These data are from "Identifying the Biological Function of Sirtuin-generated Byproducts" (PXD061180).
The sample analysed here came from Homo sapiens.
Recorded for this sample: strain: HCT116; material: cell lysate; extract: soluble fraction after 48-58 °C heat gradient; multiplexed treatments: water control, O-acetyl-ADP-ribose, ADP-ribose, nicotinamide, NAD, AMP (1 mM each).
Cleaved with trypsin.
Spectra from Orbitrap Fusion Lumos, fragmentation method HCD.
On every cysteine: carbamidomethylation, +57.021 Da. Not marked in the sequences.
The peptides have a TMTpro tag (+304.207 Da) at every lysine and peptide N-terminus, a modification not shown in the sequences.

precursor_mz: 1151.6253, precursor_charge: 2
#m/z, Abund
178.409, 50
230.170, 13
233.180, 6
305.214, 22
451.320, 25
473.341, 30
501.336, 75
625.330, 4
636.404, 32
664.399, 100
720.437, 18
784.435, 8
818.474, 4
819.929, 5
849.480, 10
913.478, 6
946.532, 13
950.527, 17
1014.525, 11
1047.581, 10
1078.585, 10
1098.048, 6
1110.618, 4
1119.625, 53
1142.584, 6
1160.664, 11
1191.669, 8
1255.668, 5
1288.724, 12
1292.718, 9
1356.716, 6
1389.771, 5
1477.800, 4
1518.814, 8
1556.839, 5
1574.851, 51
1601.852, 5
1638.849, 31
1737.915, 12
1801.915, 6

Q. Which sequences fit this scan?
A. PVYPGQTLQTEM(ox)WK
Confidence in the match: 0.90
Other candidates: PVYPGQTLQTEMW(ox)K, probability 0.05
Positional isomers that this scan does not fully resolve.

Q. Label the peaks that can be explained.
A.
451.320: y1 +K
784.435: y3 +M(ox)W
913.478: y4 +E
1014.525: y5 +T
1142.584: y6 +Q
1255.668: y7 +L
1356.716: y8 +T
1638.849: y11 +PGQ
819.929: y11++
1801.915: y12 +Y
501.336: b2 +PV
664.399: b3 +Y
818.474: b5 +PG
946.532: b6 +Q
1047.581: b7 +T
1160.664: b8 +L
1288.724: b9 +Q
1389.771: b10 +T
1518.814: b11 +E
720.437: y3-CH4SO
849.480: y4-CH4SO
950.527: y5-CH4SO
1078.585: y6-CH4SO
1191.669: y7-CH4SO
1292.718: y8-CH4SO
1477.800: y10-CH4SO
1574.851: y11-CH4SO
1737.915: y12-CH4SO
1601.852: b12-CH4SO
473.341: a2
636.404: a3
1119.625: precursor-CH4SO++
625.330: int PGQTLQ
305.214: intact tag